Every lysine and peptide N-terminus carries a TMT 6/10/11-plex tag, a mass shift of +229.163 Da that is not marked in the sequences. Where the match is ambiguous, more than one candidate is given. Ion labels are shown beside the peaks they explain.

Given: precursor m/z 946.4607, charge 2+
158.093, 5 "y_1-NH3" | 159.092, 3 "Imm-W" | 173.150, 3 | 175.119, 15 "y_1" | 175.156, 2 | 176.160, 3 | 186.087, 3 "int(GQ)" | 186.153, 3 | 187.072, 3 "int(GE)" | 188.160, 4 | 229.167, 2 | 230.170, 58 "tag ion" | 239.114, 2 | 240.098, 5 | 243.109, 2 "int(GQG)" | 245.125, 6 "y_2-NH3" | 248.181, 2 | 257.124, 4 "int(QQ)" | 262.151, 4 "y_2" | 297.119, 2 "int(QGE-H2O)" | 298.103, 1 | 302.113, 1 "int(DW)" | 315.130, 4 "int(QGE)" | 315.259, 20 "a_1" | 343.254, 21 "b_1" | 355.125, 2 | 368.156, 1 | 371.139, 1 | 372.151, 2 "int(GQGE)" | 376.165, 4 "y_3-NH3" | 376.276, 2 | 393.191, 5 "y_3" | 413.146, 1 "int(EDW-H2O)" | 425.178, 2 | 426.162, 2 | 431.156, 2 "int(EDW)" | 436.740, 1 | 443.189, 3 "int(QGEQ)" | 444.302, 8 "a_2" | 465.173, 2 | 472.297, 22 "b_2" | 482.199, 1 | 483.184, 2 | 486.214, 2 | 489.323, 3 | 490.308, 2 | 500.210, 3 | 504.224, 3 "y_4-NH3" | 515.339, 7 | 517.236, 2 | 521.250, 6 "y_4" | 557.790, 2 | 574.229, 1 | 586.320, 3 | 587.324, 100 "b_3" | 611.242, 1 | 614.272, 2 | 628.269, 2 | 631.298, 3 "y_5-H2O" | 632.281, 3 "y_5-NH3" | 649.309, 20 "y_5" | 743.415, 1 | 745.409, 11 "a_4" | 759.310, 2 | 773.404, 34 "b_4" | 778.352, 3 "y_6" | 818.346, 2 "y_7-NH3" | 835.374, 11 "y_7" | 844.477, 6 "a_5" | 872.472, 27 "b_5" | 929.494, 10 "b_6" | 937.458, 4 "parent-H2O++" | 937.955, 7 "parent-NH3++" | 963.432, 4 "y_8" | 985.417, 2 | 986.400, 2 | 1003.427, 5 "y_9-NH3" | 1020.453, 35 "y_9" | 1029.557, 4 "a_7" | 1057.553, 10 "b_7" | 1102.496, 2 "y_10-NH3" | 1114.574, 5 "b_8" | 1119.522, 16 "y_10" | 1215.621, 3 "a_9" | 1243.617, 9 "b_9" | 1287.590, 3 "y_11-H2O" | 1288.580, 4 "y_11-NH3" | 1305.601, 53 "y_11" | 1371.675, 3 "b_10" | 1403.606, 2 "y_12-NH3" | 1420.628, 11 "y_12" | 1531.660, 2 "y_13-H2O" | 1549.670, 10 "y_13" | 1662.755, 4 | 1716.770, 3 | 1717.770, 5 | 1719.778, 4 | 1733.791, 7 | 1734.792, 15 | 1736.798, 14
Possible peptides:
1. LEDWVGQGEQQMSR, 0.99
Molecular formula: C77[13C]4H127N22[15N]O27S; Monoisotopic mass: 1890.9097 Da; Residues whose order the peaks leave open: none

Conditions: The origin of the sample is Drosophila melanogaster. Experimental condition: run type: fraction series; strain: w1118; material: thorax (skeletal muscle), male; mixed conditions: age 1 week and 8 weeks; fraction: 15. Proteolysis was carried out with trypsin. Acquired on Orbitrap Fusion with HCD.